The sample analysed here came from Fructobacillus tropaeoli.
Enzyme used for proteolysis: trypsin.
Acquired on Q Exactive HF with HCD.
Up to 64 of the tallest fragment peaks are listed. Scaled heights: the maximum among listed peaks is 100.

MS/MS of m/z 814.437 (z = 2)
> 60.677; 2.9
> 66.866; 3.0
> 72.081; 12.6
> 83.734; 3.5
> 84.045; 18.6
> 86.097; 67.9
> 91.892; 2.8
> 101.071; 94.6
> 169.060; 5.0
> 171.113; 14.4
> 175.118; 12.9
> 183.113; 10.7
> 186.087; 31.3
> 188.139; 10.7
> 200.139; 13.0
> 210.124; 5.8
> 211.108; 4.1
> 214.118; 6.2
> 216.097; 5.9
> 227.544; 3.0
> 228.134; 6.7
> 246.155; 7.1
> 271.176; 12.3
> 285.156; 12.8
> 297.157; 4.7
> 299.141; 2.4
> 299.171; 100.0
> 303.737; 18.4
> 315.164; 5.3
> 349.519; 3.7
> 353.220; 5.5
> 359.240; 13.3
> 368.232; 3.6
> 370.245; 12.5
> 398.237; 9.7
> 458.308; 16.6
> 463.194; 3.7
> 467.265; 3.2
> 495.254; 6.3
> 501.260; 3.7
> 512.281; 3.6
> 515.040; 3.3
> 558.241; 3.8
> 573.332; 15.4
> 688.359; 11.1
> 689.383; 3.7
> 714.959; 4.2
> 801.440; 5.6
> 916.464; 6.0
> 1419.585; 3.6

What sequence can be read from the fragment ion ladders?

Precursor m/z = 814.437, charge = 2+, neutral mass = 1626.859 Da.

Starting from water plus a proton (19.018), the y series reads from the C-terminus:
y1 175.118: +156.100 = R
y2 246.155: +71.037 = A
y3 359.240: +113.085 = L/I
y4 458.308: +99.068 = V
y5 573.332: +115.024 = D
y6 688.359: +115.027 = D
y7 801.440: +113.081 = L/I
y8 916.464: +115.024 = D
Final y -> MH+: 711.40 = a gap of unknown composition

The b series goes from the N-terminus, and its starting value is a proton (1.007):
b2 171.113: +170.106 = possibly A + V, or G + L/I (order not shown)
b3 299.171: +128.058 = Q
b4 398.237: +99.066 = V
b5 512.281: +114.044 = N

Between the cleavages of b 512.281 and y 916.464, by the precursor mass: 200.13 = possibly L/I + S, or T + V (order not shown)

Partial sequence: {170.106}QVN{200.13}DLDDVLAR. L stands for leucine or isoleucine, which have the same mass.

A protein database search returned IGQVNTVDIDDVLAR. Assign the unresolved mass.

170.106 Da is IG, whose residues add up to 170.106.
200.13 Da is TV, whose residues add up to 200.116.
Whole peptide: calculated 1626.858 Da, measured 1626.859.

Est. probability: 99%
Matched peaks: 299.17 b3; 101.07 imm Q; 86.10 imm L/I; 186.09 int. GQ; 84.05 imm Q-NH3; 458.31 y4; 573.33 y5; 171.11 b2; 359.24 y3; 200.14 int. QV-CO; 175.12 y1; 285.16 int. GQV; 72.08 imm V; 370.25 a4; 271.18 a3; 688.36 y6; 398.24 b4; 246.16 y2; 228.13 int. QV; 495.25 b5-NH3; 214.12 int. VN; 916.46 y8; 216.10 int. NT; 801.44 y7; 315.16 int. VNT; 297.16 int. VNT-H2O; 512.28 b5